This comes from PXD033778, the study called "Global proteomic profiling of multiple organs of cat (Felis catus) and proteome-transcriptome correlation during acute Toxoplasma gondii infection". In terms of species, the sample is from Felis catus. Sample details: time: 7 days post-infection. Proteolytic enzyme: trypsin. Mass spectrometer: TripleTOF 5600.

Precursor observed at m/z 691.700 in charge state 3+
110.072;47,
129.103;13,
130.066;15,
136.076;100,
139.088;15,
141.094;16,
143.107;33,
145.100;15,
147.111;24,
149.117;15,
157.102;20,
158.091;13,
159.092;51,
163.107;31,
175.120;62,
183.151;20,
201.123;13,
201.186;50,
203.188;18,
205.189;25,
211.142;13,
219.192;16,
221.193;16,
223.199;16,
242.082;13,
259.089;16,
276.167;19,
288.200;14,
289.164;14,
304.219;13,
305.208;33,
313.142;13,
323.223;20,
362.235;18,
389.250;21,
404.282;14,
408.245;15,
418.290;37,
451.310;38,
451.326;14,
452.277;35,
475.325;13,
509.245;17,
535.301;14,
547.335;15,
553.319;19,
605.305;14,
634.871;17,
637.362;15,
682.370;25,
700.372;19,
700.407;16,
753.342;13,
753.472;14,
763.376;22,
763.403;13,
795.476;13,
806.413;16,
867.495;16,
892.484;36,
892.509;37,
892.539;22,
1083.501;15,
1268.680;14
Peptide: (+304.21)-FFTYGNFPLEQHLR
Confidence: 0.98
Chemical formula: C92[13C]7H141N24[15N]O24; Calculated mass: 2072.0786 Da; Bond coverage: 7 of 13; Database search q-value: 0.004; Protein: Pitrilysin metalloproteinase 1 (PITRM1, A0ABI7Z466); Residues: 263-276; Organism: Felis catus; Measured neutral mass: 2072.078 Da
Fragment matches: 110.072 [imm. H], 136.076 [imm. Y], 158.091 [y1-NH3+], 175.120 [y1+], 288.200 [y2+], 408.245 [y3-NH3+], 452.277 [b1+], 553.319 [y4+], 605.305 [internal PLEQH], 682.370 [y5+], 700.407 [b3+], 892.509 [y7+]